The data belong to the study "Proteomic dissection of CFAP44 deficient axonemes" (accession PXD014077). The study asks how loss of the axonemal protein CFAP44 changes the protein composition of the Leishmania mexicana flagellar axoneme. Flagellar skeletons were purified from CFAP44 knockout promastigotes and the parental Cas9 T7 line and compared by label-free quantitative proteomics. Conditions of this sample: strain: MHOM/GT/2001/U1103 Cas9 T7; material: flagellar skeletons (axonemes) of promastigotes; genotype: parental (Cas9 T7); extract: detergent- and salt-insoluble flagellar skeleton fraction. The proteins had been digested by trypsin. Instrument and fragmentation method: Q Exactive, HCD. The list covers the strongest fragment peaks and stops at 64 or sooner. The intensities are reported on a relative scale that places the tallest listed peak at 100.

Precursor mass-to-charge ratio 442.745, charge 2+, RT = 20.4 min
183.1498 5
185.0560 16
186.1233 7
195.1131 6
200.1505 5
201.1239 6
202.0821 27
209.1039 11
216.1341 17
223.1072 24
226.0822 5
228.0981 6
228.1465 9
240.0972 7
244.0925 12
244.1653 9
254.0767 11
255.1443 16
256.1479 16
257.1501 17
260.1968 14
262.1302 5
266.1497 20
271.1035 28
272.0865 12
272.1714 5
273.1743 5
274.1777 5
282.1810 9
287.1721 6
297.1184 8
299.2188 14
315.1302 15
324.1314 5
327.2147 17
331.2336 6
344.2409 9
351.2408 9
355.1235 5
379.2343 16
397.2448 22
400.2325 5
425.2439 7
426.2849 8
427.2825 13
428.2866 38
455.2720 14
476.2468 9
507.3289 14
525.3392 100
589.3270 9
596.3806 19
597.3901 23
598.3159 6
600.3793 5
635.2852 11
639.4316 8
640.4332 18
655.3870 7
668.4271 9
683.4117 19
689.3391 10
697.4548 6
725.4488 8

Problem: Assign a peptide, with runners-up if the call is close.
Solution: SNSAPPALK
ID confidence: 0.99

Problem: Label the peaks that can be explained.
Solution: 260.1968 y2; 331.2336 y3; 428.2866 y4; 525.3392 y5; 596.3806 y6; 683.4117 y7; 202.0821 b2; 185.0560 b2-NH3; 271.1035 b3-H2O; 272.0865 b3-NH3; 266.1497 int APP; 282.1810 int PAL; 379.2343 int PPAL

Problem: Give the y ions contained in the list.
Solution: y2, y3, y4, y5, y6 and y7.

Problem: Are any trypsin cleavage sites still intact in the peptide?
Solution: Count: 0.